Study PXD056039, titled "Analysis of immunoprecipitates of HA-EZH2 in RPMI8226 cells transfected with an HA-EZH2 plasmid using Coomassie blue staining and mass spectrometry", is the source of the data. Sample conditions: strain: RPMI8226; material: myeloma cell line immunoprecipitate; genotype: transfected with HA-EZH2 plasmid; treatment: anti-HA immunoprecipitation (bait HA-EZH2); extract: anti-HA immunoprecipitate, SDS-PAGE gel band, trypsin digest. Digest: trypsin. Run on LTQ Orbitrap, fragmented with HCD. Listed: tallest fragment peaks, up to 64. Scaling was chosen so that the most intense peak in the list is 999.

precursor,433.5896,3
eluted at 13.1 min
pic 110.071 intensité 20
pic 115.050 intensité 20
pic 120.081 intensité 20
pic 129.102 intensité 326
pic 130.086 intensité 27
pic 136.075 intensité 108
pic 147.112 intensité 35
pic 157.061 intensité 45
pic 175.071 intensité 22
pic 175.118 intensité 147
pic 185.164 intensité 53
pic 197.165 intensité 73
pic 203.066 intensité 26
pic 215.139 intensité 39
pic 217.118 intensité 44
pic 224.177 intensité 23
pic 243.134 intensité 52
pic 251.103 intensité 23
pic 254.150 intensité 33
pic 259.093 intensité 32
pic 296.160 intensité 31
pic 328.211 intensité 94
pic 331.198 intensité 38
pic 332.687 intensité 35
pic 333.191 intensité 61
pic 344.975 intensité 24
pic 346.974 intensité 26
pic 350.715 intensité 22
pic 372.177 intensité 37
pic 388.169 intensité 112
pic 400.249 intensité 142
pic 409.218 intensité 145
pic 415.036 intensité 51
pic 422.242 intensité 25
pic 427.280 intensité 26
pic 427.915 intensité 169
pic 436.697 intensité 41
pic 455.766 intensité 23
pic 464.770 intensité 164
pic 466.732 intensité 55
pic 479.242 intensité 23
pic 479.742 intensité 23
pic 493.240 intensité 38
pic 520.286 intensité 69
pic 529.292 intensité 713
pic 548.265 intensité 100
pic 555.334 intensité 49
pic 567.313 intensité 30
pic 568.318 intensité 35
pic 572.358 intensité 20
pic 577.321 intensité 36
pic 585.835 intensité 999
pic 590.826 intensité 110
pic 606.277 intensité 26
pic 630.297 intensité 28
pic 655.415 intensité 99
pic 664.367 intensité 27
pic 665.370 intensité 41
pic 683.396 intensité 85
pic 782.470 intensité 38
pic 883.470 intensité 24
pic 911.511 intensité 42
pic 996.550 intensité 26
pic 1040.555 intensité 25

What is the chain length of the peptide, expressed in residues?
Its length is 10 residues.

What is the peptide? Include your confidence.
KLEEVQQLRR
Reliability: 0.99

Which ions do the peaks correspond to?
175.12: y(1), 215.14: int. LE-28, 224.18: b(2)-18, 243.13: int. LE, 259.09: int. EE, 350.72: y(5)^2, 372.18: int. LEE, 400.25: y(6)^2, 427.28: y(3)-17, 427.92: precursor-17^3, 455.77: y(7)-18^2, 464.77: y(7)^2, 520.29: y(8)-18^2, 529.29: y(8)^2, 555.33: y(4)-17, 572.36: y(4), 577.32: y(9)-17^2, 585.84: y(9)^2, 683.40: y(5)-17, 782.47: y(6)-17, 911.51: y(7)-17, 1040.56: y(8)-17

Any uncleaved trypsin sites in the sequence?
Cleavage did not occur after K1 and R9; the total is 2.

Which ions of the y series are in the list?
y1, y4, y5, y6, y7, y8 and y9.

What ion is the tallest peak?
Ion: y(9)^2. m/z: 585.835. Corresponds to the last 9 residues (LEEVQQLRR), charge 2+.